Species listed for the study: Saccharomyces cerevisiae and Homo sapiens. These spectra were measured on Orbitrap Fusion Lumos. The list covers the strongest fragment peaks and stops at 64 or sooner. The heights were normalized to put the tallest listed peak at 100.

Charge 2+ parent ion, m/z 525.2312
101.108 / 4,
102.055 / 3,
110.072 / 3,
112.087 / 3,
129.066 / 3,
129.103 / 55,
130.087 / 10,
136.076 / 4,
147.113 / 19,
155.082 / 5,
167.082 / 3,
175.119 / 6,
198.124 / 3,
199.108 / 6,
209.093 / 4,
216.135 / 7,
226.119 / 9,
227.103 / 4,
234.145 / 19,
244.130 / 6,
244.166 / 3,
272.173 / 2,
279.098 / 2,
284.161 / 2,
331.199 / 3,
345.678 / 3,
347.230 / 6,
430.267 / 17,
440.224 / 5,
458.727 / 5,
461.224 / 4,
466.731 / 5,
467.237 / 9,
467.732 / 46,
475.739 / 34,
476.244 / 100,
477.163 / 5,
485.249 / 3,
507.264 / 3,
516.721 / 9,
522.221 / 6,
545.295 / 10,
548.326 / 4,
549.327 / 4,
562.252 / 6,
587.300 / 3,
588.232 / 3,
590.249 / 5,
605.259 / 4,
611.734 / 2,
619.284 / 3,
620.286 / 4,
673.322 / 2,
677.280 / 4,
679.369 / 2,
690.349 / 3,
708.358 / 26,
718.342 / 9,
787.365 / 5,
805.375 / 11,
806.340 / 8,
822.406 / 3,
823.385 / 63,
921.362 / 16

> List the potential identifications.
KDYDT(+79.97)LSK
Assignment confidence: 99%

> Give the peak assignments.
101.108: a(1)
129.103: y(1)-H2O
130.087: y(1)-NH3
136.076: imm Y
147.113: y(1)
216.135: a(2)
226.119: b(2)-H2O
227.103: b(2)-NH3
234.145: y(2)
244.130: b(2)
279.098: internal DY
347.230: y(3)
430.267: y(4)-H3PO4
476.244: prec-H3PO4++
516.721: prec-NH3++
522.221: b(4)
545.295: y(5)-H3PO4
605.259: b(5)-H3PO4
708.358: y(6)-H3PO4
718.342: b(6)-H3PO4
805.375: b(7)-H3PO4
806.340: y(6)
823.385: y(7)-H3PO4
921.362: y(7)

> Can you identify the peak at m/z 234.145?
The identity of the m/z 234.145 peak is y(2): the last 2 residues (SK), charge 1+.

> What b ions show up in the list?
b2 and b4.